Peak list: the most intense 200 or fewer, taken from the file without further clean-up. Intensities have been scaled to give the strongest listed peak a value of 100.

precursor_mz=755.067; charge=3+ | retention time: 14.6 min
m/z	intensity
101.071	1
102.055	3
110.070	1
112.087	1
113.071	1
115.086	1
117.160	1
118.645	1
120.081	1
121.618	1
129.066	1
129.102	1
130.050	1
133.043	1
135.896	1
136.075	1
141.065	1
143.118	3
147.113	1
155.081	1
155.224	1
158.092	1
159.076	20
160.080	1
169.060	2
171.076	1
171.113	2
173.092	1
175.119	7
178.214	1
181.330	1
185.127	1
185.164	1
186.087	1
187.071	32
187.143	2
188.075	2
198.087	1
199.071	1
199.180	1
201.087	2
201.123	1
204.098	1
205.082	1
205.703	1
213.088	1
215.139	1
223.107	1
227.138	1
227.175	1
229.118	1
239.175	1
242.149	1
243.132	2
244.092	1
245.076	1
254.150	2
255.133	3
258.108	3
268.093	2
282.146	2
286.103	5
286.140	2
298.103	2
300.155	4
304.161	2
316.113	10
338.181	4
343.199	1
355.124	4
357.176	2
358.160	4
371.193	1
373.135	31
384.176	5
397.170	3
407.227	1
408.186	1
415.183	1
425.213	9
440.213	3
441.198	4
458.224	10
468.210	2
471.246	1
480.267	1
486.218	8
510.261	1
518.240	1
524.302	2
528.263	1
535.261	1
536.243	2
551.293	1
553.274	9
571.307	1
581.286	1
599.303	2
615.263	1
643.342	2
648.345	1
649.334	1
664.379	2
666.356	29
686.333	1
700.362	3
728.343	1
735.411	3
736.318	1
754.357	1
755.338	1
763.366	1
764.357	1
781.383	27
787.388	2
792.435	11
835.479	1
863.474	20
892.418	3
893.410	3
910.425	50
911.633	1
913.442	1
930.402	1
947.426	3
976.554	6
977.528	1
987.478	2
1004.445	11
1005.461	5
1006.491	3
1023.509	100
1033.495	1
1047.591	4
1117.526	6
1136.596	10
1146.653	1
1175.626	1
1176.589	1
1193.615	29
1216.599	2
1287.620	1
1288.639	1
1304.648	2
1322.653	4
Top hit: HQTLALAGALAVLGC[Carbamidomethyl]SGPLEER
Certainty: 99%
Lower-ranked matches: none in contention
Formula: C97H163N29O31S; Backbone bonds with an ion: 15 of 21; Residues the ladder does not order: H1-A5, P18-E20
Identified fragments: imm(Q) at 101.07, imm(E) at 102.06, imm(H) at 110.07, imm(R-NH3) at 112.09, imm(C(cam)) at 133.04, y1-NH3 at 158.09, y1 at 175.12, y2 at 304.16, b10-NH3²⁺ at 480.27, b11²⁺ at 524.30, b5 at 551.29, y5 at 643.34, b6 at 664.38, y6 at 700.36, b7 at 735.41, y7 at 787.39, b8 at 792.44, a9 at 835.48, b9 at 863.47, y8-NH3 at 930.40, y8 at 947.43, b10 at 976.55, y9 at 1004.45, b11 at 1047.59, y10 at 1117.53, b12 at 1146.65, y11 at 1216.60, y12 at 1287.62

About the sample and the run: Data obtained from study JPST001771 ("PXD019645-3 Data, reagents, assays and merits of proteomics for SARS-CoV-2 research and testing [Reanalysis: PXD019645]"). Sample details: material: cells. Protease: trypsin. Spectra from Orbitrap Fusion Lumos.